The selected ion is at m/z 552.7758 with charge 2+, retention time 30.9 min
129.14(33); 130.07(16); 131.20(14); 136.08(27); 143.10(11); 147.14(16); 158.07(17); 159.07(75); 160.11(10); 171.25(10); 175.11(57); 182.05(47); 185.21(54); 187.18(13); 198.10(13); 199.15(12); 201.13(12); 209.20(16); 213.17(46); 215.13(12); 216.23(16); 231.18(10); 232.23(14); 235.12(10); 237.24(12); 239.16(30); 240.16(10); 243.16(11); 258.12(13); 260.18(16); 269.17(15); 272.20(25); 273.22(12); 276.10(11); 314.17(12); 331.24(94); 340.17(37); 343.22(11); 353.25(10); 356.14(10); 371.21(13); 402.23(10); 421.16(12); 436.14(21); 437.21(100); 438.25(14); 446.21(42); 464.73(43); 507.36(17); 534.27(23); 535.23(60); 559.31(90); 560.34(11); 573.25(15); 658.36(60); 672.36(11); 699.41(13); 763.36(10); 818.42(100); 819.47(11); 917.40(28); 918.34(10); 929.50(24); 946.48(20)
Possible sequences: {"ASQC(+57.02)VLDGVR": "99%"}
Formula: C44H77N15O16S
Precursor error: -2.1 ppm
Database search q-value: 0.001
Source protein: Inhibitor of nuclear factor kappa-B kinase subunit alpha (CHUK, O15111)
Taxon: Homo sapiens
Specificity: one end was not made by the enzyme
Order not fixed by the main ion series: A1-S2, G8-V9
Ion assignments: 158.07 (y1-NH3); 159.07 (b2); 175.11 (y1); 269.17 (b3-H2O); 314.17 (y3-NH3); 331.24 (y3); 446.21 (y4); 559.31 (y5); 560.34 (y5 isotope); 658.36 (y6); 818.42 (y7); 819.47 (y7 isotope); 946.48 (y8)

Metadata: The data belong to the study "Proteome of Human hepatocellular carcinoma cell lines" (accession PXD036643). Organism(s): Homo sapiens. The sample: run type: fraction series; strain: HCCLM3; material: cultured cells; health: hepatocellular carcinoma; medium: DMEM with 10% fetal bovine serum; extract: whole-cell lysate tryptic peptides, high-pH reversed-phase fractionated; fraction: 3. The digesting enzyme was trypsin. Instrument used: Q Exactive HF. Fragmentation used: HCD. Expect fragment mass errors of up to 0.5 m/z.